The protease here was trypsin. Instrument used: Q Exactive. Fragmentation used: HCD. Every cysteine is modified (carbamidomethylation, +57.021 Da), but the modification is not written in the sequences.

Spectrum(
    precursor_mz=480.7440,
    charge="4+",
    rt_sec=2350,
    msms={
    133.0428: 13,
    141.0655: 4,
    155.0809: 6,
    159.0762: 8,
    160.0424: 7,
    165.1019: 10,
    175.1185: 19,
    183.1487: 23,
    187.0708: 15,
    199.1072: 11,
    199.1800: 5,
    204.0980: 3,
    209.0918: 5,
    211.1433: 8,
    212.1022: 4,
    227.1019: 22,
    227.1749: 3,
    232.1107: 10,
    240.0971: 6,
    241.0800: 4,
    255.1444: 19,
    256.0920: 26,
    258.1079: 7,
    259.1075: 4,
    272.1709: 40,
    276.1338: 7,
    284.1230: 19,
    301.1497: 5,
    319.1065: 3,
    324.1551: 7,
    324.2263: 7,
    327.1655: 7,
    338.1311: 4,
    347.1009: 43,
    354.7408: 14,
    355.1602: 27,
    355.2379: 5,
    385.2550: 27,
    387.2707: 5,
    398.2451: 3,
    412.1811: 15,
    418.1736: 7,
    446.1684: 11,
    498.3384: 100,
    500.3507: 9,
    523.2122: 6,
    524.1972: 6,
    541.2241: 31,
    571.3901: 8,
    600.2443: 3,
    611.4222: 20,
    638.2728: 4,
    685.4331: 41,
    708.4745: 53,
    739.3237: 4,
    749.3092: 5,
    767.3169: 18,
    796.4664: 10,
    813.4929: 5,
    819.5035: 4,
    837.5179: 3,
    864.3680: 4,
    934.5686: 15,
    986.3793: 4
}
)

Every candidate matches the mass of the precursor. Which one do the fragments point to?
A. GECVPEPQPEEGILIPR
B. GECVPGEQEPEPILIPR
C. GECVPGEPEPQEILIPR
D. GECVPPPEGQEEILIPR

GECVPGEQEPEPILIPR, listed as B. Matched b and y ions: 8 for A, 14 for B, 9 for C and 8 for D.

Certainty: 99%
Fragment annotation: 175.1185 (y1), 272.1709 (y2), 385.2550 (y3), 498.3384 (y4), 611.4222 (y5), 708.4745 (y6), 354.7408 (y6(2+)), 837.5179 (y7), 934.5686 (y8), 187.0708 (b2), 347.1009 (b3), 446.1684 (b4), 600.2443 (b6), 986.3793 (b9), 255.1444 (y2-NH3), 819.5035 (y7-H2O), 159.0762 (a2), 319.1065 (a3), 418.1736 (a4), 155.0809 (int(PG)), 183.1487 (int(PI-CO)), 199.1072 (int(EP-CO)), 199.1800 (int(IL-CO)), 209.0918 (int(EP-H2O)), 211.1433 (int(PI)), 227.1019 (int(EP)), 227.1749 (int(IL)), 240.0971 (int(EQ-H2O)), 258.1079 (int(EQ)), 284.1230 (int(PGE)), 324.1551 (int(PEP)), 324.2263 (int(PIL)), 355.1602 (int(QEP)), 412.1811 (int(PGEQ)), 541.2241 (int(PGEQE)), 638.2728 (int(PGEQEP)), 133.0428 (imm C(cam))
Looks chimeric with: FQNALLVR/2 at m/z 480.78, with 276.1338 (b2), 387.2707 (y3), 500.3507 (y4), 571.3901 (y5), 685.4331 (y6), 813.4929 (y7)